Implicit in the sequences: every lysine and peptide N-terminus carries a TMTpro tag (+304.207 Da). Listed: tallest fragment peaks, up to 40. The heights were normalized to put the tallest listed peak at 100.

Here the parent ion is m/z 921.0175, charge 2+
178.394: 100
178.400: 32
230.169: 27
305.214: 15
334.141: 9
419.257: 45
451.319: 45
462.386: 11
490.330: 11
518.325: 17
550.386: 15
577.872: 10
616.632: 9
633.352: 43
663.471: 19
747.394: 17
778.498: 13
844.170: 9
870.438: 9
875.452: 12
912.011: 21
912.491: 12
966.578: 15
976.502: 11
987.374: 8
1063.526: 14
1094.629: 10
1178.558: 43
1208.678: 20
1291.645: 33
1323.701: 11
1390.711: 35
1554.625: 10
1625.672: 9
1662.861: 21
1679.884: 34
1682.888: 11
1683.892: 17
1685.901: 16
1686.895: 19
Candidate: NVDNQTSDLVK
Confidence: 99%
Chemical formula: C66[13C]14H135N17[15N]4O27 | Precursor mass error: +0.9 ppm | Intensity explained: 55% | Bonds covered: 10 of 10 | Measured neutral mass: 1840.020 Da | Peptide ends: one end was not made by the enzyme | Order not fixed by the main ion series: none
Peak identities: y1 at 451.319, y2 at 550.386, y3 at 663.471, y4 at 778.498, y6 at 966.578, y7 at 1094.629, y8 at 1208.678, y9 at 1323.701, b1 at 419.257, b2 at 518.325, b3 at 633.352, b4 at 747.394, b5 at 875.452, b6 at 976.502, b7 at 1063.526, b8 at 1178.558, b9 at 1291.645, b10 at 1390.711, a2 at 490.330, parent-H2O++ at 912.011, tag ion at 305.214

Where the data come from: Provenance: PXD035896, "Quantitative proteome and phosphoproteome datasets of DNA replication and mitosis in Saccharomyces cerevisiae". Species sampled: Saccharomyces cerevisiae. Sample details: strain: W303; material: cells; genotype: wild type; medium: YEPD (yeast extract, peptone, glucose); method: TMT isobaric labelling. The protease used was trypsin. Fragment ions were generated by HCD.